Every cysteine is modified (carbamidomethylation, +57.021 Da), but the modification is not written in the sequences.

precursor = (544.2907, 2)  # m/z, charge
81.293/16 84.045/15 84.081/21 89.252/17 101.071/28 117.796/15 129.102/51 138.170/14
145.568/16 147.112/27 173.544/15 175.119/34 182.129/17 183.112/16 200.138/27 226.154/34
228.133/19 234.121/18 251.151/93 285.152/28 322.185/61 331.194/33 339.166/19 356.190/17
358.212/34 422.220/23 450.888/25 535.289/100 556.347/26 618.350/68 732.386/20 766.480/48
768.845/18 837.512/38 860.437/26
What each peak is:
147.112 y1+ +K
422.220 y4+ +STS
618.350 y6+ +PV
732.386 y7+ +N
860.437 y8+ +Q
228.133 b2+ +QV
356.190 b3+ +Q
129.102 y1-H2O+
339.166 b3-NH3+
101.071 a1+
200.138 a2+
535.289 prec-H2O++
84.045 Imm-Q-NH3
84.081 Imm-K-NH3
Interpretation: QVQNPVSTSK (confidence 99%)
Formula: C45H78N14O17
Share of listed intensity explained: 43%
Backbone bonds with an ion: 5 of 9
Species: Bacillus atrophaeus
Likely co-fragmented peptide: LHAPIPKPSK (2+), giving b2+ 251.151, b3+ 322.185, y3+ 331.194, y5+ 556.347, y7+ 766.480, y8+ 837.512

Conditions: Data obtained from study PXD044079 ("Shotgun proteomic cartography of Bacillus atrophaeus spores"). The sample was prepared from Bacillus atrophaeus ATCC 9372. Protein cleavage by trypsin. Acquisition was done on Q Exactive HF.